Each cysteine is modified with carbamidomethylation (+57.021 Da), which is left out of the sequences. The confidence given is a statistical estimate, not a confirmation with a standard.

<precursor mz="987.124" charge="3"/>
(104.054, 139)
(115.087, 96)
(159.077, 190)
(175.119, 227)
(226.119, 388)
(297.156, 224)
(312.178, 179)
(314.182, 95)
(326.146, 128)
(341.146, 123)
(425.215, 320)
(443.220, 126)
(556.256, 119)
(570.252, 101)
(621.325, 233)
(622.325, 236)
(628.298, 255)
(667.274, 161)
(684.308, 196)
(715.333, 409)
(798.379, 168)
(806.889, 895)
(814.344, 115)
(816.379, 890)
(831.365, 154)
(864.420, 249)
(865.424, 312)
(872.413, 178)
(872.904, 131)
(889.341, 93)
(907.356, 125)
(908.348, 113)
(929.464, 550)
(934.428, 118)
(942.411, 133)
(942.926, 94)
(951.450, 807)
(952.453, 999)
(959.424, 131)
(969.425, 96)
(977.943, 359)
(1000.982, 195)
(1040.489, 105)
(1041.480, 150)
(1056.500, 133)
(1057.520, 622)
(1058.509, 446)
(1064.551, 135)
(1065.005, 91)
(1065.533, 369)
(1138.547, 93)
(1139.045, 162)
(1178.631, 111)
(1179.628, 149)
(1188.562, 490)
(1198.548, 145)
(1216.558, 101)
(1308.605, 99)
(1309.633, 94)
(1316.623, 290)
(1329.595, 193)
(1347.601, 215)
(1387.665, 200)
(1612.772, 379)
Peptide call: TGAGGPENFQVGTMPQAQMQITSGQMHR - almost certain
Mods: none
Formula: C122H195N39O41S3
Calculated mass: 2958.3535 Da
Share of listed intensity explained: 67%
Bonds covered: 20 of 27
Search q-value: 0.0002
Protein's organism: Gallus gallus
Neutral mass: 2958.350 Da
Order not shown by the fragments: T1-G2, A3-G5, P6-E7, G12-T13, P15-Q16, G24-Q25
Fragment ions: [(104.054, "Imm-M"), (159.077, "b2"), (175.119, "y1"), (226.119, "int. PQ"), (297.156, "int. PQA"), (312.178, "y2"), (326.146, "b5-H2O"), (341.146, "int. PEN"), (425.215, "int. PQAQ"), (443.220, "y3"), (556.256, "int. PQAQM"), (570.252, "b7"), (628.298, "y5"), (667.274, "b8-NH3"), (715.333, "y6"), (806.889, "y14^2+"), (814.344, "b9-NH3"), (816.379, "y7"), (831.365, "b9"), (872.413, "y15^2+"), (929.464, "y8"), (942.926, "y17-NH3^2+"), (951.450, "y17^2+"), (959.424, "b10"), (1000.982, "y18^2+"), (1040.489, "b11-H2O"), (1056.500, "y19-NH3^2+"), (1057.520, "y9"), (1065.005, "y19^2+"), (1138.547, "y20^2+"), (1139.045, "y20^2+ isotope"), (1188.562, "y10"), (1198.548, "b13-H2O"), (1216.558, "b13"), (1308.605, "y23^2+"), (1316.623, "y11"), (1329.595, "b14-H2O"), (1347.601, "b14"), (1387.665, "y12"), (1612.772, "y14")]

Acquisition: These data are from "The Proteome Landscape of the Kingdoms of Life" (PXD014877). Sample conditions: organism: Gallus gallus; fraction: high-pH fraction 7. Proteolysis was carried out with trypsin. Instrument and fragmentation method: Q Exactive, HCD.